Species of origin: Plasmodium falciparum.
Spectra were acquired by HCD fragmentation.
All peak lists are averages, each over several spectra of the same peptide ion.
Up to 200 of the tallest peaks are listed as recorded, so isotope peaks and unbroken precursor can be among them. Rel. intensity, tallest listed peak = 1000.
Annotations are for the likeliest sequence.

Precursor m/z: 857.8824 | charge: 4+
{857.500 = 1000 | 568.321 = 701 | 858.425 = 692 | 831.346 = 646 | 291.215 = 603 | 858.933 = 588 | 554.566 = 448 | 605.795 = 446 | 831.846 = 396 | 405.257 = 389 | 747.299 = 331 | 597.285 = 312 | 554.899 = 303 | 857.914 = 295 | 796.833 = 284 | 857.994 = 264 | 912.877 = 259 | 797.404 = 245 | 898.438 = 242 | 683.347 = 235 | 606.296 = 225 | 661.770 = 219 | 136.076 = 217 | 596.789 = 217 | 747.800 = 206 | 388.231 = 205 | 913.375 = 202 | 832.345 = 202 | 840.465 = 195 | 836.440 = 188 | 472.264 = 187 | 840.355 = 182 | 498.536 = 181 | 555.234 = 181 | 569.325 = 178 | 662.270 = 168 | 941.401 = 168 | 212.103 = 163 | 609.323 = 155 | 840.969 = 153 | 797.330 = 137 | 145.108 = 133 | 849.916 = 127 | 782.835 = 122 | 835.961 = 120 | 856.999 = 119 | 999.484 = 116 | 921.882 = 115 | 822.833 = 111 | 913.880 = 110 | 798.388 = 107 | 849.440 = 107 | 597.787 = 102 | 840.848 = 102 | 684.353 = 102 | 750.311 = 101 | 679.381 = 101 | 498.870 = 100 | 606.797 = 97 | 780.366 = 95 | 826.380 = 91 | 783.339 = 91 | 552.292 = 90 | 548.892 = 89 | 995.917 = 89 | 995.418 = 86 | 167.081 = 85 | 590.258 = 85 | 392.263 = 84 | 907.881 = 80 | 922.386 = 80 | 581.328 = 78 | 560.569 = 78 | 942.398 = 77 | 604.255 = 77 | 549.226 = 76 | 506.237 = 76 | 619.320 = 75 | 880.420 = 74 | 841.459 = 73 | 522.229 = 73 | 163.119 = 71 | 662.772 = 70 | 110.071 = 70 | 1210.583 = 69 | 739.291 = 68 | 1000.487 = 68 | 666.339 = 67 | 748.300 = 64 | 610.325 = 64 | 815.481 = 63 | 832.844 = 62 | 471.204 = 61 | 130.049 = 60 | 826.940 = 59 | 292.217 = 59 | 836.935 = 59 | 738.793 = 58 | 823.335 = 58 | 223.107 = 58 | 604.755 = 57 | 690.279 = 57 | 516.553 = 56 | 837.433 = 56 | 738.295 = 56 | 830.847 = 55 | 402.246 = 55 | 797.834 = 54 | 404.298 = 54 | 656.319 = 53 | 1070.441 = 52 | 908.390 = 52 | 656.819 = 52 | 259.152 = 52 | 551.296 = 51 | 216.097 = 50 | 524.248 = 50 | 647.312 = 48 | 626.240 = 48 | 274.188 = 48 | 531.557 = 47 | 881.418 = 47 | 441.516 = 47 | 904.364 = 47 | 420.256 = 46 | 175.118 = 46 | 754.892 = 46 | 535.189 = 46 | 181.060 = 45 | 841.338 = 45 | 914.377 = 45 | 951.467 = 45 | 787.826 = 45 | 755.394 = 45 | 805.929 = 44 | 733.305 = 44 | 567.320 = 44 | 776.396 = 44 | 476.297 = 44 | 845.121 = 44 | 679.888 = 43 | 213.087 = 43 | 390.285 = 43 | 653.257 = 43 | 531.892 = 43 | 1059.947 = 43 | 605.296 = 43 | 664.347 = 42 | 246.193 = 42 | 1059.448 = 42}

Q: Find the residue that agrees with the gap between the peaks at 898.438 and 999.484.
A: Measured gap 101.046 versus residue mass 101.048: a match to threonine (T).

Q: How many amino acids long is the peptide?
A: Peptide length = 27 residues.

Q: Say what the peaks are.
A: 291.22 y1 +K(itraq4); 405.26 y2 +N; 568.32 y3 +Y; 683.35 y4 +D; 898.44 y6 +TN; 999.48 y7 +T; 1210.58 y9 +PN; 605.80 y9(2+); 656.32 y10(2+) +T; 259.15 b1 +(itraq4)-N; 472.26 b3 +VN; 609.32 b4 +H; 666.34 b5 +G; 826.38 b6 +C(cam); 941.40 b7 +D; 471.20 b7(2+); 1070.44 b8 +E; 604.26 b9(2+) +H; 661.77 b10(2+) +D; 441.52 b10(3+); 690.28 b11(2+) +G; 747.30 b12(2+) +N; 498.54 b12(3+); 796.83 b13(2+) +V; 531.56 b13(3+); 840.36 b14(2+) +S; 560.57 b14(3+); 921.88 b15(2+) +Y; 995.42 b16(2+) +F; 1059.45 b17(2+) +Q; 274.19 y1-NH3; 388.23 y2-NH3; 551.30 y3-NH3; 780.37 y5-NH3; 880.42 y6-H2O; 596.79 y9-H2O(2+); 597.29 y9-NH3(2+); 647.31 y10-H2O(2+); 653.26 b10-NH3(2+); 738.30 b12-H2O(2+); 738.79 b12-NH3(2+); 787.83 b13-H2O(2+); 831.35 b14-H2O(2+); 912.88 b15-H2O(2+); 581.33 a4; 798.39 a6; 212.10 int. PN; 216.10 int. NT; 110.07 imm H; 136.08 imm Y; 145.11 intact tag; 292.22 y1 M+1; 498.87 b12(3+) M+1; 531.89 b13(3+) M+1; 569.33 y3 M+1; 597.79 y9-NH3(2+) M+1; 604.76 b9(2+) M+1; 606.30 y9(2+) M+1; 606.80 y9(2+) M+2; 610.33 b4 M+1; 656.82 y10(2+) M+1; 662.27 b10(2+) M+1; 662.77 b10(2+) M+2; 684.35 y4 M+1; 739.29 b12-NH3(2+) M+1; 747.80 b12(2+) M+1; 748.30 b12(2+) M+2; 797.33 b13(2+) M+1; 797.83 b13(2+) M+2; 831.85 b14-H2O(2+) M+1; 832.35 b14-H2O(2+) M+2; 832.84 b14-H2O(2+) M+3; 840.85 b14(2+) M+1; 841.34 b14(2+) M+2; 881.42 y6-H2O M+1; 913.38 b15-H2O(2+) M+1; 913.88 b15-H2O(2+) M+2; 914.38 b15-H2O(2+) M+3; 922.39 b15(2+) M+1; 942.40 b7 M+1; 995.92 b16(2+) M+1; 1000.49 y7 M+1; 1059.95 b17(2+) M+1

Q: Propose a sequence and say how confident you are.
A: (itraq4)-NVNHGC(cam)DEHDGNVSYFQTPNTTNDYNK(itraq4)
Estimated confidence: 99%

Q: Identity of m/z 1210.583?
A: m/z: 1210.583 | Ion: y9 | Description: the last 9 residues (PNTTNDYNK), charge 1+

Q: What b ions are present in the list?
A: b1, b3, b4, b5, b6, b7, b8, b9, b10, b11, b12, b13, b14, b15, b16 and b17.